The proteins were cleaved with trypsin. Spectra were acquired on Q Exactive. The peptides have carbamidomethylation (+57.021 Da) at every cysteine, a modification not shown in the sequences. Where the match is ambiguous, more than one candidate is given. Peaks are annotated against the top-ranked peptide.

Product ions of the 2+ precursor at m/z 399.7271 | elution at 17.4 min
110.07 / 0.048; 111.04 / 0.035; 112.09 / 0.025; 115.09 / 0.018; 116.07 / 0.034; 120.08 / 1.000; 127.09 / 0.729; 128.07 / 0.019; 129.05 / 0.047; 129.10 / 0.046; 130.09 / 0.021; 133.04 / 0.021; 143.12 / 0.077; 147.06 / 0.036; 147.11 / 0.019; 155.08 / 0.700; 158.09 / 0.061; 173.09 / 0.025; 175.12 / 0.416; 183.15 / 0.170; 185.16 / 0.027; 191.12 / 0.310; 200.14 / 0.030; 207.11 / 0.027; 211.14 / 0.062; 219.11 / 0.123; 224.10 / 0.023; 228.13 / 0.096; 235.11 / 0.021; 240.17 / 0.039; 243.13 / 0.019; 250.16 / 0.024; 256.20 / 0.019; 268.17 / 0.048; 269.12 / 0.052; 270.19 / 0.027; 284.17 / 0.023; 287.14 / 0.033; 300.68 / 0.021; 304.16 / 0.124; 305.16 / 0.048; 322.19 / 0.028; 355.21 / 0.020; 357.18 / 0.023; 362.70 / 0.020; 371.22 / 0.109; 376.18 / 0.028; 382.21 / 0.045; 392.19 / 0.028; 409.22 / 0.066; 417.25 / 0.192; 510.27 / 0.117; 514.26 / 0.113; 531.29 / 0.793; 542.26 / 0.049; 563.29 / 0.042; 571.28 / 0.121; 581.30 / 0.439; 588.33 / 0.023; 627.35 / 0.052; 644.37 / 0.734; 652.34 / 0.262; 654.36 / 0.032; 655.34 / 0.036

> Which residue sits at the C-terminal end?
Arginine (R)

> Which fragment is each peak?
{"175.12": "y(1) +R", "304.16": "y(2) +E", "417.25": "y(3) +L", "531.29": "y(4) +N", "644.37": "y(5) +L", "371.22": "y(6)^2 +P", "155.08": "b(2) +GP", "268.17": "b(3) +L", "382.21": "b(4) +N", "158.09": "y(1)-NH3", "287.14": "y(2)-NH3", "514.26": "y(4)-NH3", "627.35": "y(5)-NH3", "362.70": "y(6)-NH3^2", "250.16": "b(3)-H2O", "127.09": "a(2)", "240.17": "a(3)", "183.15": "int. PL-CO", "200.14": "int. LN-CO", "211.14": "int. PL", "228.13": "int. LN", "243.13": "int. LE", "357.18": "int. NLE", "112.09": "R-NH3 immonium"}

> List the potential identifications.
GPLNLER
Match confidence: firm, 99%

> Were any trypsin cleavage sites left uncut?
Missed sites: 0.

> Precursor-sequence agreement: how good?
Since the calculated m/z is 399.7271, the error works out to +0.1 ppm.

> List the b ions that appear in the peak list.
b2, b3 and b4.